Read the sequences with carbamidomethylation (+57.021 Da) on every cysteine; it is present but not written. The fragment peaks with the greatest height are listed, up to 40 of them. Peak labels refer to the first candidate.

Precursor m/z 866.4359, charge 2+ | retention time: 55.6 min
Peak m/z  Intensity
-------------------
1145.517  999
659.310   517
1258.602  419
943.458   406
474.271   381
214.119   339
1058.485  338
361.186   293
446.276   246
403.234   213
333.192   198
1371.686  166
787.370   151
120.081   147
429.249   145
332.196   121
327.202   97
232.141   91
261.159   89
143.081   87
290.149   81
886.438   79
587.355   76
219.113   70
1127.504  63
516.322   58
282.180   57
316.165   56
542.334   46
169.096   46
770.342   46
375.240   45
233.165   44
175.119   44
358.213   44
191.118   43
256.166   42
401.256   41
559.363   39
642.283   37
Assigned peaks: 175.119: y1 | 232.141: y2 | 659.310: y6 | 787.370: y7 | 886.438: y8 | 943.458: y9 | 1058.485: y10 | 1145.517: y11 | 1258.602: y12 | 143.081: b2 | 214.119: b3 | 361.186: b4 | 474.271: b5 | 587.355: b6 | 1371.686: b14 | 642.283: y6-NH3 | 770.342: y7-NH3 | 1127.504: y11-H2O | 333.192: a4 | 446.276: a5 | 559.363: a6 | 191.118: int AF-CO | 219.113: int AF | 233.165: int FL-CO | 261.159: int FL | 290.149: int AAF | 332.196: int AFL | 403.234: int AAFL | 120.081: immonium F
Sequence: AAAFLISDGVQPSNEGR
Assignment confidence: 99%
Modified residues: none
Chemical formula: C74H118N22O26
Precursor error: -0.9 ppm
Precursor neutral mass: 1730.857 Da
Stretches of unproven order: P12-N14

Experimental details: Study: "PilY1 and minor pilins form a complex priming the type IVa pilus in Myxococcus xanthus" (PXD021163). Sample from Myxococcus xanthus DK 1622. The sample: strain: DK1622 derivative. Peptides were produced with trypsin as the protease. Acquisition instrument: Q Exactive.